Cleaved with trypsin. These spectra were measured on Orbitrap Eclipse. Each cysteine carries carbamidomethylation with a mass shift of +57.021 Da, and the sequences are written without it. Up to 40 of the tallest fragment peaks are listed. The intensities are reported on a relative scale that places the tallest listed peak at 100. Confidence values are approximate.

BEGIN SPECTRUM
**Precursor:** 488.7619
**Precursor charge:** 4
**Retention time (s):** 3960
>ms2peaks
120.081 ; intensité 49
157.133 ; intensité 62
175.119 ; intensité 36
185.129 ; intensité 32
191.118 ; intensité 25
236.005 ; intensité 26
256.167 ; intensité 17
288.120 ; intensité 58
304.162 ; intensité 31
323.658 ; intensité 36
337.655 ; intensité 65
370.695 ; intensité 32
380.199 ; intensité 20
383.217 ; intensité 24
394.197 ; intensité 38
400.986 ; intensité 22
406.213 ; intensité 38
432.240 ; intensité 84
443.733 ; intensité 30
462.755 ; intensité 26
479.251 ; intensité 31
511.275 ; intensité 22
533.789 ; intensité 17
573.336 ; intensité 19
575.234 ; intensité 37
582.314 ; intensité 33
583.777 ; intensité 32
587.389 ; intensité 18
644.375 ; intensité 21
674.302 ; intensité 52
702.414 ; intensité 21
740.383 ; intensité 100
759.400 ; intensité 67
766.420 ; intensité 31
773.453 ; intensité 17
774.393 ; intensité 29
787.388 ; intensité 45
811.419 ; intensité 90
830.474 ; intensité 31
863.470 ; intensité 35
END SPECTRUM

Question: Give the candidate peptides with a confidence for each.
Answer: AHNHDVLVAALAGTAQHAR (confidence 99%)

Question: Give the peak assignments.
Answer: 740.383 [y7]; 811.419 [y8]; 337.655 [b6²⁺]; 157.133 [int(AL-CO)]; 288.120 [b5²⁺]; 674.302 [b6]; 787.388 [b7]; 394.197 [b7²⁺]; 406.213 [y8²⁺]; 575.234 [b5]; 175.119 [y1]; 863.470 [y17-H2O²⁺]; 582.314 [y5]; 370.695 [y7²⁺]; 185.129 [int(AL)]; 479.251 [b9²⁺]; 443.733 [b8²⁺]; 462.755 [y9²⁺]; 383.217 [y3]; 511.275 [y4]; 533.789 [y11²⁺]; 256.167 [int(AAL)]

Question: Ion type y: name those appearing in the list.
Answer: y1, y3, y4, y5, y7, y8, y9 and y11.

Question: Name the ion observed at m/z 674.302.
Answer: m/z 674.302 is due to b6, that is, the first 6 residues (AHNHDV), charge 1+.

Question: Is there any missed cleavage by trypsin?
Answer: No site was missed.